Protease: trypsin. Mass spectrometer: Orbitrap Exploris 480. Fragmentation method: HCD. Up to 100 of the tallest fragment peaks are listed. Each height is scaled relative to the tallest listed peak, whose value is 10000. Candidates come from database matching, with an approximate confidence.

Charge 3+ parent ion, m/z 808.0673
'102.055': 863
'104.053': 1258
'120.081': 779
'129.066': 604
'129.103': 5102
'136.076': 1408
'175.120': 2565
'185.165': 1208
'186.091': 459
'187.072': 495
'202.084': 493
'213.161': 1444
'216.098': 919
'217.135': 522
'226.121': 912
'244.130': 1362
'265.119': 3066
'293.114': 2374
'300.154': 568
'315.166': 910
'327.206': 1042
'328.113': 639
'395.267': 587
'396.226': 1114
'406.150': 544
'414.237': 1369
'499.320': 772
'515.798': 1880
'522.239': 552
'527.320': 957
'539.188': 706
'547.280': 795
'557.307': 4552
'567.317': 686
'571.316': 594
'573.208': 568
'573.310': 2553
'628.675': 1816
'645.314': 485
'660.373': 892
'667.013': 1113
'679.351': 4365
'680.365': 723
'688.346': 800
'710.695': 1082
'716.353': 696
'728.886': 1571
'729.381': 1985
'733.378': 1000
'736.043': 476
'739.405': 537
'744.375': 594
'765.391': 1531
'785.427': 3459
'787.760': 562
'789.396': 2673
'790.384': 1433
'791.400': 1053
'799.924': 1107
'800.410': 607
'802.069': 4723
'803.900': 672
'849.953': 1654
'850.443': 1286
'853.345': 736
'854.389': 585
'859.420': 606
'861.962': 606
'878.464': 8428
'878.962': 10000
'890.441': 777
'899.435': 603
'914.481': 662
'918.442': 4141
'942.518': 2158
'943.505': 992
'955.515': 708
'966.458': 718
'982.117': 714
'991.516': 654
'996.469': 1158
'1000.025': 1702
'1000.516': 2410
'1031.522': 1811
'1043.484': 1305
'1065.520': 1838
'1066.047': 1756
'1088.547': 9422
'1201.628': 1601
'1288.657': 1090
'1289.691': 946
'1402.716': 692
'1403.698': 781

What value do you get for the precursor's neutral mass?
Neutral mass: 2421.180 Da; formula: (m/z − 1.00728) × 3.

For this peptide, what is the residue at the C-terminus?
Arginine [R].

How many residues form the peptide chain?
Residue count: 21.

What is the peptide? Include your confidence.
EYMDKGELVPDDVVVGMVRDR
Assignment confidence: 99%

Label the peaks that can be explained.
102.055 is a1, 104.053 is imm. M, 136.076 is imm. Y, 175.120 is y1, 265.119 is a2, 293.114 is b2, 315.166 is internal KGE, 406.150 is b3-H2O, 515.798 is y9²⁺, 539.188 is b4, 573.310 is y10²⁺, 667.013 is y18³⁺, 679.351 is y12²⁺, 710.695 is y19³⁺, 716.353 is y6-NH3, 728.886 is y13²⁺, 729.381 is y13²⁺+i, 733.378 is y6, 785.427 is y14²⁺, 802.069 is p-H2O³⁺, 849.953 is y15²⁺, 853.345 is b7, 878.464 is y16²⁺, 878.962 is y16²⁺+i, 914.481 is y8-NH3, 942.518 is y17²⁺, 991.516 is y18-NH3²⁺, 1000.025 is y18²⁺